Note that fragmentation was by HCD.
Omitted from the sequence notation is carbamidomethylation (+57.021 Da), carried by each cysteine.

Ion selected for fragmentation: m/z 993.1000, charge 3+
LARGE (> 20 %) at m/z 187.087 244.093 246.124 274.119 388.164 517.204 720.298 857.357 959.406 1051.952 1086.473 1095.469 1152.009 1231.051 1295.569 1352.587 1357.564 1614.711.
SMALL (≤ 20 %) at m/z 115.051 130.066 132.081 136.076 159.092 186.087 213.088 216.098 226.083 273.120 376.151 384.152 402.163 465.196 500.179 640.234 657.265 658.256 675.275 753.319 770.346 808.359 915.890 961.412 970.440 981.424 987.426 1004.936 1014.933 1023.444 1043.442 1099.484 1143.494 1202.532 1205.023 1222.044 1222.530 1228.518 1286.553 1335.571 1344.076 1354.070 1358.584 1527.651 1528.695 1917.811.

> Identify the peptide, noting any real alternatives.
SWNEGTLSGQSSESGIEEELHHESGQY (99%)

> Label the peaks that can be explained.
136.076 immonium Y, 159.092 immonium W, 186.087 internal GQ, 216.098 internal QS, 226.083 internal NE-H2O, 244.093 internal NE, 246.124 a2+, 273.120 internal SGQ, 274.119 b2+, 388.164 b3+, 402.163 internal NEGT, 500.179 b4-NH3+, 517.204 b4+, 657.265 b6-H2O+, 658.256 b6-NH3+, 675.275 b6+, 720.298 y6+, 770.346 b7-H2O+, 857.357 y7+, 915.890 y16++, 959.406 y17++, 970.440 y8+, 987.426 precursor-NH3+++, 1014.933 y18-NH3++, 1023.444 y18++, 1043.442 b10-NH3+, 1051.952 y19++, 1086.473 y20-H2O++, 1095.469 y20++, 1099.484 y9+, 1143.494 y21-NH3++, 1152.009 y21++, 1202.532 y22++, 1222.044 y23-H2O++, 1222.530 y23-NH3++, 1228.518 y10+, 1231.051 y23++, 1286.553 y24-H2O++, 1295.569 y24++, 1344.076 y25-NH3++, 1352.587 y25++, 1357.564 y11+, 1614.711 y14+, 1917.811 y17+

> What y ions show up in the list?
y6, y7, y8, y9, y10, y11, y14, y16, y17, y18, y19, y20, y21, y22, y23, y24 and y25.

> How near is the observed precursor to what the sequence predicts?
The deviation from the calculated m/z of 993.0955 is +4.6 ppm.

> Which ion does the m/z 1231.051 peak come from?
It is y23++ at m/z 1231.051: the last 23 residues (GTLSGQSSESGIEEELHHESGQY), charge 2+.

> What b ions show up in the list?
b2, b3, b4 and b6.